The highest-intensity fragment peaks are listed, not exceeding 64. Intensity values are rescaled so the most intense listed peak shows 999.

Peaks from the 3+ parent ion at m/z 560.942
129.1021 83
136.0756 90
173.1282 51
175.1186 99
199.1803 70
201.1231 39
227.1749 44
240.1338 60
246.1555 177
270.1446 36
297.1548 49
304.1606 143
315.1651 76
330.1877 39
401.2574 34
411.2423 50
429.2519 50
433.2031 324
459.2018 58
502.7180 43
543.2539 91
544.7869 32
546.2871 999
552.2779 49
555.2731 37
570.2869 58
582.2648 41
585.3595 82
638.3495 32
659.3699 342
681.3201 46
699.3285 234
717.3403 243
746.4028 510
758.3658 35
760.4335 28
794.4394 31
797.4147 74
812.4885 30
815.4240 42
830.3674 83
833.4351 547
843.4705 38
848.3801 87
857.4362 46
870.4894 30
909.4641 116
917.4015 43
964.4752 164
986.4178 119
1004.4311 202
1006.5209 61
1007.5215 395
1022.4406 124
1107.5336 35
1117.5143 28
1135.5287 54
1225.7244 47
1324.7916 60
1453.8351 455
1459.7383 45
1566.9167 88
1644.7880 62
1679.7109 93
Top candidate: none found
Measured neutral mass: 1679.804 Da

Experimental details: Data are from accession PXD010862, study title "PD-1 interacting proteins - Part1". The sample derives from Mus musculus. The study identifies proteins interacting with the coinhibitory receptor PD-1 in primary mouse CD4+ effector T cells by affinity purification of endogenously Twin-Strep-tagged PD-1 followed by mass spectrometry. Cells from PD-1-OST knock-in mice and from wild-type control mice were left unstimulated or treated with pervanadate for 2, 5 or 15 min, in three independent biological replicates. Sample details: material: CD4+ effector T cells; extract: Strep-Tactin affinity purification of PD-1 complexes. Proteolytic enzyme: trypsin. The data come from Orbitrap Fusion Lumos. Where isotope peaks gave a fragment's charge, it was converted to its singly charged m/z.